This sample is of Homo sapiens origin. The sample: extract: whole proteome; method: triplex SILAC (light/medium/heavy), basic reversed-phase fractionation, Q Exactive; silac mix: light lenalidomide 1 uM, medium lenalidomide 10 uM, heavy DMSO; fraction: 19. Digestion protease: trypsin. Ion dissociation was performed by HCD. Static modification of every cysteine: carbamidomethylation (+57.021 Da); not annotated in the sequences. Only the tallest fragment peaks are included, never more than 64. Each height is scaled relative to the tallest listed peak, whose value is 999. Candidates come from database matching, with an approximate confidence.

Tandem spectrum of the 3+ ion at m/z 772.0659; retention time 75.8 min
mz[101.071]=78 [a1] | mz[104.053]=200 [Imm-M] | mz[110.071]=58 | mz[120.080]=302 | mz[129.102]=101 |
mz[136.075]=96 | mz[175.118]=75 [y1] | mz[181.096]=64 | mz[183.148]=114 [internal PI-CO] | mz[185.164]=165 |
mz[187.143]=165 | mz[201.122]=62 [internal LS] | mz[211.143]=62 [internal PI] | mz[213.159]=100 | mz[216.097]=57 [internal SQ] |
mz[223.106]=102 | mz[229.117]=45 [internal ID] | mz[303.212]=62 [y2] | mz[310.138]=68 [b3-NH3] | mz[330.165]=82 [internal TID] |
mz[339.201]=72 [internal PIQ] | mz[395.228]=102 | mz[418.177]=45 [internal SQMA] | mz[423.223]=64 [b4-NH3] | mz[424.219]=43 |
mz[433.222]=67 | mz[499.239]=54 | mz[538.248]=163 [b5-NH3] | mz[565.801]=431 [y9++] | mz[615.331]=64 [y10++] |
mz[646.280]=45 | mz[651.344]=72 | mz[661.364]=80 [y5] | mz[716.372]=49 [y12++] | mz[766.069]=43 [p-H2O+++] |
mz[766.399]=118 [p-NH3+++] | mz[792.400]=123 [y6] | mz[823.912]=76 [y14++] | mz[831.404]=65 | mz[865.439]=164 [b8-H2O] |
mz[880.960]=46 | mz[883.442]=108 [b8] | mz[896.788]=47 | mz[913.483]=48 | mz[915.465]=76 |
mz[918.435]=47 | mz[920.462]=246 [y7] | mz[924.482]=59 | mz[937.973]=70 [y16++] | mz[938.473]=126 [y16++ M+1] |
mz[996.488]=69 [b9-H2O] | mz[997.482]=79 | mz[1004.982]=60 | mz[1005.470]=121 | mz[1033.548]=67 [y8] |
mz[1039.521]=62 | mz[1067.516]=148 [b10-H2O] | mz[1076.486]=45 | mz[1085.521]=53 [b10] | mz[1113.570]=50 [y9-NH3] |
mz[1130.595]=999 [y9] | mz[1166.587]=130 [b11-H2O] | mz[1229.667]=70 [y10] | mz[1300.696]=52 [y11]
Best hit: QPTIDLSQMAVPIQMTQEKR, probability 0.99
Chemical formula: C98H168N28O32S2; Mass error: -2.7 ppm; Matched intensity: 67%; Backbone bonds with an ion: 12 of 19; Protein: BRCA2-interacting transcriptional repressor EMSY (EMSY, Q7Z589); Position in protein: 797-816; Taxon: Homo sapiens; Observed mass: 2313.176 Da; Order not fixed by the main ion series: Q1-I4, D5-L6, S7-Q8, T16-E18